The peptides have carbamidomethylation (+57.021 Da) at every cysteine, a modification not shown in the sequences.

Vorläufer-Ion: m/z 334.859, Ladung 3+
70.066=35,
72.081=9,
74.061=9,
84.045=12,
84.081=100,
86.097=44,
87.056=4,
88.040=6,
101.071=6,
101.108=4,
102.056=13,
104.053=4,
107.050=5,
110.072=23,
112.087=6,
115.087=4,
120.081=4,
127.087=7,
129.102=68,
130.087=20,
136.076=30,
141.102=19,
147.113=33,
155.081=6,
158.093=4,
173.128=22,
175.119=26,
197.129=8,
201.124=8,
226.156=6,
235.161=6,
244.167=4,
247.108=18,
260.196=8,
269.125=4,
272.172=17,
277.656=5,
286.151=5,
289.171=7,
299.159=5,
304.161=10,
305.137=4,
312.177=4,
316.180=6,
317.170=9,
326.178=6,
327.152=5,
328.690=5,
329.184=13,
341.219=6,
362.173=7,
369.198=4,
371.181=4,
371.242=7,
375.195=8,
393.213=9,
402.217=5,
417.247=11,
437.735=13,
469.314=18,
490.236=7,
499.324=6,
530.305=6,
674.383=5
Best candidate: KAEEKLER, 99%
Backbone bonds with an ion: 6 of 7 | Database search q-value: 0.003 | Source protein: Nucleolar complex protein 3 homolog (NOC3L, Q8WTT2) | Taxon: Homo sapiens | Measured neutral mass: 1001.555 Da
Annotation: 84.045 is E-18 immonium; 84.081 is K-17 immonium; 86.097 is L/I immonium; 101.108 is a1; 102.056 is E immonium; 112.087 is R-17 immonium; 158.093 is y1-17; 175.119 is y1; 286.151 is y2-18; 304.161 is y2; 328.690 is y5-18(2+); 329.184 is b3; 393.213 is y6-18(2+); 402.217 is y6(2+); 417.247 is y3; 437.735 is y7(2+); 674.383 is y5

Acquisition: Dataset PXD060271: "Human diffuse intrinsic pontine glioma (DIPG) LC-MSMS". The sample was sourced from Homo sapiens. Sample conditions: material: cells; extract: anti-Flag immunoprecipitation. Digestion enzyme: trypsin. Run on Q Exactive HF, fragmented with HCD.